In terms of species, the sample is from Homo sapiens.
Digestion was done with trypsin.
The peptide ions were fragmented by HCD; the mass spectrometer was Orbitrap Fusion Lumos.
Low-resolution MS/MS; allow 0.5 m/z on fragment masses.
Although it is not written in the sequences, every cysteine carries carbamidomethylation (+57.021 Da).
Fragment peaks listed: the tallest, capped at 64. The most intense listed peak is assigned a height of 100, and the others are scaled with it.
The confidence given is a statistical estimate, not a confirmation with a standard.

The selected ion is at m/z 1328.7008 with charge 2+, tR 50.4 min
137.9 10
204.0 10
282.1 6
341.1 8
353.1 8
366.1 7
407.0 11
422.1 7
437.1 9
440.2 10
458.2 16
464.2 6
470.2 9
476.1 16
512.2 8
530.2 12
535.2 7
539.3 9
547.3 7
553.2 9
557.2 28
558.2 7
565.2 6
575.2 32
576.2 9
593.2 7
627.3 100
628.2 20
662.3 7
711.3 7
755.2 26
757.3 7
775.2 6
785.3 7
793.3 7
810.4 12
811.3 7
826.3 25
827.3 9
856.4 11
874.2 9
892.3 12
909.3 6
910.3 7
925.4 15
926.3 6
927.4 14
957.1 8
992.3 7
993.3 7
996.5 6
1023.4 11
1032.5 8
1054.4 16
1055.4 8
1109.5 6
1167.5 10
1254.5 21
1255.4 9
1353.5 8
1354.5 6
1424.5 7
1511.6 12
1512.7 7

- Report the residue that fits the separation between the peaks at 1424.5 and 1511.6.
  Gap 87.1: serine (S), residue mass 87.0.

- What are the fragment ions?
  530.2 [y5], 627.3 [y6], 755.2 [y7], 826.3 [y8], 925.4 [y9], 1054.4 [y10], 1167.5 [y11], 1254.5 [y12], 1353.5 [y13], 1424.5 [y14], 1511.6 [y15], 892.3 [y18++], 407.0 [b4], 593.2 [b6], 874.2 [b9], 1032.5 [b11], 512.2 [y5-H2O], 1023.4 [y21-H2O++], 476.1 [b5-H2O], 575.2 [b6-H2O], 785.3 [b8-H2O], 856.4 [b9-H2O], 565.2 [a6], 662.3 [a7], 775.2 [a8], 927.4 [b10-H2O or y19++], 576.2 [b6-H2O 13C], 628.2 [y6 13C], 827.3 [y8 13C], 926.3 [y9 13C], 1055.4 [y10 13C], 1255.4 [y12 13C], 1354.5 [y13 13C], 1512.7 [y15 13C]

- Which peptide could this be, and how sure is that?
  ATFSSVPLAASISAVSLEVAQPGPSNR
Est. probability: 0.99